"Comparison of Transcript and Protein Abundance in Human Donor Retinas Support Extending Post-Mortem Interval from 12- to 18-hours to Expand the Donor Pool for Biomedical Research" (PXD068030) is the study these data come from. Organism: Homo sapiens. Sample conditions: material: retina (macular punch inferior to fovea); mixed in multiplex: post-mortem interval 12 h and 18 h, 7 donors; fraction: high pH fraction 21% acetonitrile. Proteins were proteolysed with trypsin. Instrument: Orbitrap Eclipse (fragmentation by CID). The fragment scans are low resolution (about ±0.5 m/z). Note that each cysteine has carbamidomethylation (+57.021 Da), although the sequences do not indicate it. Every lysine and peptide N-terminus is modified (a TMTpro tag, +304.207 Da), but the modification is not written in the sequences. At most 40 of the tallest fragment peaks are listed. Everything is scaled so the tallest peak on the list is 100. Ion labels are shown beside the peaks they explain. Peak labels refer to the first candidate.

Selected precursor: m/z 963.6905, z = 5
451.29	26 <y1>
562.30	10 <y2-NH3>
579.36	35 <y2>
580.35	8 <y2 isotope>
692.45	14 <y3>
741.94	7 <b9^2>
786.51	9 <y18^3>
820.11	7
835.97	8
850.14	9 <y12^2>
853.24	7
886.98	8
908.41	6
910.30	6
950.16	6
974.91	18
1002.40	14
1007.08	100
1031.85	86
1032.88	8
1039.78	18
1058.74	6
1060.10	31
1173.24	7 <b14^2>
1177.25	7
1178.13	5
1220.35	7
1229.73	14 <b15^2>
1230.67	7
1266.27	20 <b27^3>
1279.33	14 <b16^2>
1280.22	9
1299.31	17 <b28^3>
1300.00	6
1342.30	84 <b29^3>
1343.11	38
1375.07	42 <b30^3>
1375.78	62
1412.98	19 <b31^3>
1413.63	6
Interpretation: ECEDVMDWIN(deam)DKEAIVTSEELGQDLEHVEVLQK
Estimated probability: 70%